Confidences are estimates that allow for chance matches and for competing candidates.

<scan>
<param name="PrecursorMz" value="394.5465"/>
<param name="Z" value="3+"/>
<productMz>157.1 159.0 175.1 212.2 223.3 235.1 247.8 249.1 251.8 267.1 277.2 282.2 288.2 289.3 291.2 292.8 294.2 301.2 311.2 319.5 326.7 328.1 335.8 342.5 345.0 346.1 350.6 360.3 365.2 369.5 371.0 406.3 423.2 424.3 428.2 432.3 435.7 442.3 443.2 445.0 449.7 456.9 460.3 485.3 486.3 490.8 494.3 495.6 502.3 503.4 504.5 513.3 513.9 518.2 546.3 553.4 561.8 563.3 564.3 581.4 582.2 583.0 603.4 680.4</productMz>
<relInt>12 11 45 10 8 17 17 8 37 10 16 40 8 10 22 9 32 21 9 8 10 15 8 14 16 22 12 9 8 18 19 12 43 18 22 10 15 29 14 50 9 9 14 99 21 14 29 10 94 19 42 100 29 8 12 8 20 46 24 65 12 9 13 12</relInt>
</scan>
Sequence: RHEASVGGGRR
Confidence: firm
PTMs: none | Explained intensity: 51% | Bond coverage: 8 of 10
Assignments:
175.1,y1
502.3,y5
251.8,y5^2
301.2,y6^2
445.0,y9^2
513.3,y10^2
294.2,b2
423.2,b3
212.2,b3^2
494.3,b4
581.4,b5
291.2,b5^2
680.4,b6
369.5,b7^2
504.5,b10^2
428.2,y4-NH3
277.2,b2-NH3
282.2,b5-H2O^2
503.4,y5 iso1
582.2,b5 iso1

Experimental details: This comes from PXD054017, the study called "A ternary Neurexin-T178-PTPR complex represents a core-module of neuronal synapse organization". The study's record names Mus musculus and Rattus norvegicus. Conditions of this sample: material: brain membrane fraction; treatment: affinity purification with anti-NRX1A; method: Orbitrap Elite, CID top10. The proteins underwent trypsin digestion. Fragment tolerance: 0.5 m/z.